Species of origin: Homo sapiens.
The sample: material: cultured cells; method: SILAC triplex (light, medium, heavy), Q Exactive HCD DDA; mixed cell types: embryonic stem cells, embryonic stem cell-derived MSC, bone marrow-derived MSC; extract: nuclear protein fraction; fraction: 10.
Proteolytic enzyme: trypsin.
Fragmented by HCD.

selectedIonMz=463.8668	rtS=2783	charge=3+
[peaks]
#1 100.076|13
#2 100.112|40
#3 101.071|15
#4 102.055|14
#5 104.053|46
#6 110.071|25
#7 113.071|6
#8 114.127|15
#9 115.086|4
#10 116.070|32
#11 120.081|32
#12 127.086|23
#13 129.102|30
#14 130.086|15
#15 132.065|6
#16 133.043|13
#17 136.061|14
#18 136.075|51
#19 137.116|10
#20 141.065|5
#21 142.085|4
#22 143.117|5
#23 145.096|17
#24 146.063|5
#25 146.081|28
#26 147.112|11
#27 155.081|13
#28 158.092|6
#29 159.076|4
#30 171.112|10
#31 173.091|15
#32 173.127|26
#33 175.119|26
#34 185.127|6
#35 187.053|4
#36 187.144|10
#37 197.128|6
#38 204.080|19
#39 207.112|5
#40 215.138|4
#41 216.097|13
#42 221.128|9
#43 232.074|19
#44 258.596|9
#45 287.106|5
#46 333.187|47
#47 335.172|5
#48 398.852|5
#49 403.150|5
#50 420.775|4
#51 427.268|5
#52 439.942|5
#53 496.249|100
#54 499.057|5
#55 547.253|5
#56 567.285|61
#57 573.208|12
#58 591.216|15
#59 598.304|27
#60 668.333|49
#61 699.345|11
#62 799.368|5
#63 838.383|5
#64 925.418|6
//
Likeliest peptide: C(+57.02)ASQSGMTAYGTR
Probability: 99%
Theoretical neutral mass: 1388.5813 Da
Bond coverage: 7 of 12
Taxon: Homo sapiens
Precursor neutral mass: 1388.579 Da
Annotation: 101.071: imm. Q, 104.053: imm. M, 133.043: a1, 136.075: imm. Y, 141.065: internal AS-18, 145.096: internal TA-28, 155.081: internal TA-18, 158.092: y1-17, 159.076: internal AS, 173.091: internal TA, 175.119: y1, 204.080: a2, 216.097: internal SQ, 232.074: b2, 333.187: y3, 496.249: y4, 567.285: y5, 573.208: b6-18, 591.216: b6, 668.333: y6, 799.368: y7, 838.383: y8-18, 925.418: y9-18